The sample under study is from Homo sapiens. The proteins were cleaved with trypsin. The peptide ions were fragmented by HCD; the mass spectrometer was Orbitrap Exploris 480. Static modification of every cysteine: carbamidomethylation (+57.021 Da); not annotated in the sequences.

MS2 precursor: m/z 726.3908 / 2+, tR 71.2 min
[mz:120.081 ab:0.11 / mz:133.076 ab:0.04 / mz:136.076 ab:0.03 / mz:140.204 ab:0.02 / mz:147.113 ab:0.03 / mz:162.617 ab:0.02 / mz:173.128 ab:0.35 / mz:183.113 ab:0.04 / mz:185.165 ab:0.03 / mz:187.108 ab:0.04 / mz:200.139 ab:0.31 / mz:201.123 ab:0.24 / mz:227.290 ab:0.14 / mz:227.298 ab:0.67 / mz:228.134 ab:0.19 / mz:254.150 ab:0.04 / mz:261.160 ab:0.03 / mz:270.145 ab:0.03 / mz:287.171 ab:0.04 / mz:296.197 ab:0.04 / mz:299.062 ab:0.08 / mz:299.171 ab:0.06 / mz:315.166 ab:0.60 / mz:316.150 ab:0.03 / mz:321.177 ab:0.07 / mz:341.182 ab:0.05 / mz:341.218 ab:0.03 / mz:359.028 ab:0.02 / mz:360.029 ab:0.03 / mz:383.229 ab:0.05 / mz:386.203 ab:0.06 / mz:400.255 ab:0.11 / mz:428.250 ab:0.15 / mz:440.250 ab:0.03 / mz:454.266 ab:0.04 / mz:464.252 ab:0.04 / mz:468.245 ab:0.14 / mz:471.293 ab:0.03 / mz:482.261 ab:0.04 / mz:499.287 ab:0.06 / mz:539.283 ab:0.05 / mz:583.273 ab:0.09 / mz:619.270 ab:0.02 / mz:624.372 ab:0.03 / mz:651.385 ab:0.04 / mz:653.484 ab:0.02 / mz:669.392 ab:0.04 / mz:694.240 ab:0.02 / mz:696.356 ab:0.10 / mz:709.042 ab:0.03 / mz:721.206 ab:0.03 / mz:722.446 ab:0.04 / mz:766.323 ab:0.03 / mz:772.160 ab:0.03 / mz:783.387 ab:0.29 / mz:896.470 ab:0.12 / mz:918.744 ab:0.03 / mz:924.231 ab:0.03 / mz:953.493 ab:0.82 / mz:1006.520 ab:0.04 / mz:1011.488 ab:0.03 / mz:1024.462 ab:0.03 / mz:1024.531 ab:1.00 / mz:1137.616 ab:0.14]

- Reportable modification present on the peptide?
  None.

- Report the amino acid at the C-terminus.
  Lysine, symbol K.

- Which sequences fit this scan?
  SLNIAGLSLDFSSK (0.99)

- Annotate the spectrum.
  m/z 147.113: y1
m/z 321.177: y3
m/z 468.245: y4
m/z 583.273: y5
m/z 696.356: y6
m/z 783.387: y7
m/z 896.470: y8
m/z 953.493: y9
m/z 1024.531: y10
m/z 1137.616: y11
m/z 201.123: b2
m/z 315.166: b3
m/z 428.250: b4
m/z 499.287: b5
m/z 669.392: b7
m/z 1006.520: y10-H2O
m/z 183.113: b2-H2O
m/z 482.261: b5-NH3
m/z 539.283: b6-NH3
m/z 651.385: b7-H2O
m/z 173.128: a2
m/z 287.171: a3
m/z 400.255: a4
m/z 471.293: a5
m/z 200.139: int(LN-CO)
m/z 228.134: int(LN)
m/z 299.171: int(NIA)
m/z 316.150: int(SLD)
m/z 341.218: int(LNI)
m/z 120.081: imm(F)